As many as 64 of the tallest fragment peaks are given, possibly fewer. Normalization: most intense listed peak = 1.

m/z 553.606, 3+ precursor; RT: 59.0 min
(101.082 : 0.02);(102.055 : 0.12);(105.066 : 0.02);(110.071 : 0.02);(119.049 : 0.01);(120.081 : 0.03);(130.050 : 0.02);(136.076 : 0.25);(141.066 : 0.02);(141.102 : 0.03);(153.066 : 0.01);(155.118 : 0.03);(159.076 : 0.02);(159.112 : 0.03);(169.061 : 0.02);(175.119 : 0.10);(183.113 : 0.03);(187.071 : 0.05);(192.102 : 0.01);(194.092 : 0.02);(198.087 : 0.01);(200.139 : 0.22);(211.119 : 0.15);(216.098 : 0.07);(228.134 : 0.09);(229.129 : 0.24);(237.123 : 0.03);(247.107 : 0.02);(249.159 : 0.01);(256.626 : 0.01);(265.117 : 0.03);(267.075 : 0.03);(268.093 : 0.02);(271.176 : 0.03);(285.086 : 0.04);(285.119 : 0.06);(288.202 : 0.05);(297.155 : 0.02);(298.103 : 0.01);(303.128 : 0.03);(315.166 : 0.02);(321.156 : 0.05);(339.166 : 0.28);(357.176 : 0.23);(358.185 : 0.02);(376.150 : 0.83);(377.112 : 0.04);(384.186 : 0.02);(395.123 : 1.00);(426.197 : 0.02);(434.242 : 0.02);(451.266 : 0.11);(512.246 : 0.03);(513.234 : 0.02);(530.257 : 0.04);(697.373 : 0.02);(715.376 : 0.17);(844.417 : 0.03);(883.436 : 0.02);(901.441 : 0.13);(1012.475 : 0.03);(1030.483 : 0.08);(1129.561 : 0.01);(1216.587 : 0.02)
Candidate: NISQSVEGEYTYLR, very strong
Matched intensity: 33%
Cleavages seen: 11 of 13
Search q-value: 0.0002
Protein match: FACT complex subunit spt16 (dre4, Q8IRG6)
Protein positions: 562-575
Species: Drosophila melanogaster
Residues the ladder does not order: N1-I2, Y10-T11
Peak identities: 102.06: E immonium | 136.08: Y immonium | 175.12: y1 | 200.14: a2 | 228.13: b2 | 271.18: y2-NH3 | 285.12: int(SQS-H2O) | 288.20: y2 | 297.16: b3-H2O | 303.13: int(SQS) | 315.17: b3 | 426.20: b4-NH3 | 434.24: y3-NH3 | 451.27: y3 | 512.25: b5-H2O | 513.23: b5-NH3 | 530.26: b5 | 715.38: y5 | 844.42: y6 | 883.44: y7-H2O | 901.44: y7 | 1012.48: y8-H2O | 1030.48: y8 | 1129.56: y9 | 1216.59: y10

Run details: The sample comes from Drosophila melanogaster. Digested with trypsin. MS instrument: Q Exactive | fragmentation: HCD.